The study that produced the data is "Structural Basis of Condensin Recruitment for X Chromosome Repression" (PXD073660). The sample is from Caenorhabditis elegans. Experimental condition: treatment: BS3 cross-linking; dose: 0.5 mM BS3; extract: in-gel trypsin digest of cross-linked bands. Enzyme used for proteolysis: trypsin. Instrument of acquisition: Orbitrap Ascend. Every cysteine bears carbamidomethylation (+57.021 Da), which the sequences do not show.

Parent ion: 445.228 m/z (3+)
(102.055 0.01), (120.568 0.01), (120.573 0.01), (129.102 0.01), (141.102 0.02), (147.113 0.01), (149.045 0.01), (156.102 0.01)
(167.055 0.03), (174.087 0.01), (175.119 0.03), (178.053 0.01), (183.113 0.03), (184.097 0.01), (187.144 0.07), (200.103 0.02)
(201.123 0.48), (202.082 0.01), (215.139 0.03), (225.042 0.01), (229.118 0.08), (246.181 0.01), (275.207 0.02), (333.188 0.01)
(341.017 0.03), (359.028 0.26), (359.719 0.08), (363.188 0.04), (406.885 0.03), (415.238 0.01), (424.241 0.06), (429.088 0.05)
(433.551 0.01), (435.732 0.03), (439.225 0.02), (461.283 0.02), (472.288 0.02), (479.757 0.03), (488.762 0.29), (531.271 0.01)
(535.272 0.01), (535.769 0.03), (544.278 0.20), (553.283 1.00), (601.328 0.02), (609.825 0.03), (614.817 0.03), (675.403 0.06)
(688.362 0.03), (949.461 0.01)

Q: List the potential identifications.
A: DLEEETRKTGR
Match probability: 0.99

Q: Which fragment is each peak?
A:
immonium E 102.055
y_1 175.119
a_2 201.123
b_2 229.118
y_3 333.188
y_6++ 359.719
y_10+++ 406.885
y_7-H2O++ 415.238
y_7++ 424.241
parent-H2O+++ 439.225
y_4 461.283
y_8-H2O++ 479.757
y_8++ 488.762
y_9-H2O++ 544.278
y_9++ 553.283
y_10++ 609.825